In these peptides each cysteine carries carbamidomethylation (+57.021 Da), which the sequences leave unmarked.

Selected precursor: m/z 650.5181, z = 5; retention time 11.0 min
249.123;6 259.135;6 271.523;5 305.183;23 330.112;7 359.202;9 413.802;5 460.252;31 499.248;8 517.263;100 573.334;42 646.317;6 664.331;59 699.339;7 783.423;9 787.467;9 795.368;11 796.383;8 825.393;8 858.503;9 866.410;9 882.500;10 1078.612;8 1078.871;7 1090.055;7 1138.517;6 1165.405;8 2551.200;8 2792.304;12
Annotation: 259.135: y5^2; 305.183: y3; 499.248: y5-H2O; 517.263: y5; 646.317: y6-H2O; 664.331: y6; 783.423: b7; 795.368: y7; 866.410: y8; 882.500: b8
Suggested sequence: TLLKPDDVM(ox)DGVASM(ox)IHEVGIEAMFPDGTK (possible)
Observed mass: 3247.554 Da

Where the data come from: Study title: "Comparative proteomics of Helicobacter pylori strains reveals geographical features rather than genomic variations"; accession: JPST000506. Sample details: organism: Helicobacter pylori. Proteolytic enzyme: trypsin.